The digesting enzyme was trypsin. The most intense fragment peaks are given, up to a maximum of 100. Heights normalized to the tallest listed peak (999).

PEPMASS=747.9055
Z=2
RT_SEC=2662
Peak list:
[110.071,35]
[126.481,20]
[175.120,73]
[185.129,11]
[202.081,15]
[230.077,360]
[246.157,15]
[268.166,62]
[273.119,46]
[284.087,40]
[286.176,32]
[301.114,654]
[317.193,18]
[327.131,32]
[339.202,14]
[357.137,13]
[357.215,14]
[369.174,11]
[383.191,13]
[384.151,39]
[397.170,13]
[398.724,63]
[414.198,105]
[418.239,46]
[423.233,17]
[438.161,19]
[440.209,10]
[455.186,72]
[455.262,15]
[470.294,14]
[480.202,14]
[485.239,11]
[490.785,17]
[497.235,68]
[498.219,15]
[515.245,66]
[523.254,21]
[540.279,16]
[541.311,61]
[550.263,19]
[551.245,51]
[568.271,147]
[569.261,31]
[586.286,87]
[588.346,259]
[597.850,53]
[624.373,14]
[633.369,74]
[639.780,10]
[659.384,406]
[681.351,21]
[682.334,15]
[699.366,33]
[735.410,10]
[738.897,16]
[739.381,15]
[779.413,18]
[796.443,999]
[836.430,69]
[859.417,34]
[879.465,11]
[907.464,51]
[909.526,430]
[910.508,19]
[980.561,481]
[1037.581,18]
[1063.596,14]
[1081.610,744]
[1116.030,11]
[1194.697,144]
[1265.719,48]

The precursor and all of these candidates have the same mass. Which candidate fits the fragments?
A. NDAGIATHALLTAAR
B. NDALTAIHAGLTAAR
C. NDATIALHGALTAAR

B; NDALTAIHAGLTAAR. Matching b and y ions: 10 for A, 25 for B and 21 for C.

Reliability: 0.99
Peak assignments: 110.071 -> immonium H, 175.120 -> y1, 185.129 -> int(AL), 202.081 -> a2, 230.077 -> b2, 246.157 -> y2, 268.166 -> int(ALT-18), 273.119 -> a3, 284.087 -> b3-17, 286.176 -> int(ALT), 301.114 -> b3, 317.193 -> y3, 357.215 -> int(ALTA), 397.170 -> b4-17, 398.724 -> y8^2+, 414.198 -> b4, 418.239 -> y4, 423.233 -> int(TAIH), 455.262 -> y9^2+, 490.785 -> y10^2+, 497.235 -> b5-18, 498.219 -> b5-17, 515.245 -> b5, 541.311 -> y11^2+, 568.271 -> b6-18, 569.261 -> b6-17, 586.286 -> b6, 588.346 -> y6, 597.850 -> y12^2+, 633.369 -> y13^2+, 659.384 -> y7, 681.351 -> b7-18, 682.334 -> b7-17, 699.366 -> b7, 738.897 -> p-18^2+, 779.413 -> y8-17, 796.443 -> y8, 836.430 -> b8, 879.465 -> a9, 907.464 -> b9, 909.526 -> y9, 980.561 -> y10, 1063.596 -> y11-18, 1081.610 -> y11, 1194.697 -> y12